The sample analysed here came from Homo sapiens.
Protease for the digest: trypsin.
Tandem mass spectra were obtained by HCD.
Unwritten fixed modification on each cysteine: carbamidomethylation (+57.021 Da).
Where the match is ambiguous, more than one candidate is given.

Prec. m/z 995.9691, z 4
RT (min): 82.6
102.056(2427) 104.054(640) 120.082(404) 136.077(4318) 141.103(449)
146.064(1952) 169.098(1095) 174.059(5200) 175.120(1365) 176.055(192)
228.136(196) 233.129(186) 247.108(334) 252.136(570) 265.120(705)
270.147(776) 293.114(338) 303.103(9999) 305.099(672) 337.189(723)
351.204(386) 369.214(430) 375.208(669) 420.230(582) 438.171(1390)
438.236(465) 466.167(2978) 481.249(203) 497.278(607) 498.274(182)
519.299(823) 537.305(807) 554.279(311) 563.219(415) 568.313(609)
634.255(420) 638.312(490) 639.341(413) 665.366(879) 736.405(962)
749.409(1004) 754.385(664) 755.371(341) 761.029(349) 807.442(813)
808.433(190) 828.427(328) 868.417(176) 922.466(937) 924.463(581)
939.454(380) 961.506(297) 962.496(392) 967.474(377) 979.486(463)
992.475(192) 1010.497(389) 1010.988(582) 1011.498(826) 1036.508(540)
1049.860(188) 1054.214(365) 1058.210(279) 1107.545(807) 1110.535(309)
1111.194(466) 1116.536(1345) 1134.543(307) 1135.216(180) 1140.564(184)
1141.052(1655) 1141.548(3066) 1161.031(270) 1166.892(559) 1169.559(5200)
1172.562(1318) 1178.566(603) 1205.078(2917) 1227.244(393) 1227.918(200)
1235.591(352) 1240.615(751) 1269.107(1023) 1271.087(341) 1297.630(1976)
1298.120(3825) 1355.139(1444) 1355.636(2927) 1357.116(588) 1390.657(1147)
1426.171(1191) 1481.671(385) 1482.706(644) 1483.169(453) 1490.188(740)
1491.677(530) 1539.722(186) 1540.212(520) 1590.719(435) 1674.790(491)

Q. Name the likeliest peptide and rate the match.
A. (+42.01)-MEYPAPATVQAADGGAAGPYSSSELLEGQEPDGVRFDR
Confidence in the match: 99%
Close rivals: none close

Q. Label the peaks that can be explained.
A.
102.06: immonium E
104.05: immonium M
120.08: immonium F
136.08: immonium Y
141.10: internal-PA-CO
146.06: a1
169.10: internal-PA
174.06: b1
175.12: y1
228.14: internal-VQ
252.14: internal-PAT-H2O
265.12: internal-EY-CO
270.15: internal-PAT
293.11: internal-EY
303.10: b2
337.19: internal-PAPA
369.21: internal-PATV
375.21: y6^2
438.17: a3
438.24: internal-PAPAT
466.17: b3
481.25: y8^2
497.28: internal-PATVQ
537.31: internal-PAPATV
563.22: b4
568.31: internal-PATVQA
634.26: b5
638.31: y11^2
749.41: y6
761.03: y20^3
967.47: y17^2
1010.99: y18^2
1011.50: y18^2 iso1
1116.54: y33^3
1141.05: y20^2
1141.55: y20^2 iso1
1169.56: y21^2
1172.56: y35^3
1205.08: y22^2
1269.11: y24^2
1297.63: y25^2
1355.14: y26^2
1355.64: y26^2 iso1
1390.66: y27^2
1426.17: y28^2
1481.67: y29-NH3^2
1490.19: y29^2
1539.72: y30^2
1540.21: y30^2 iso1

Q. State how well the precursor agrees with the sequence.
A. The error is +7.6 ppm, given a calculated m/z of 995.9615.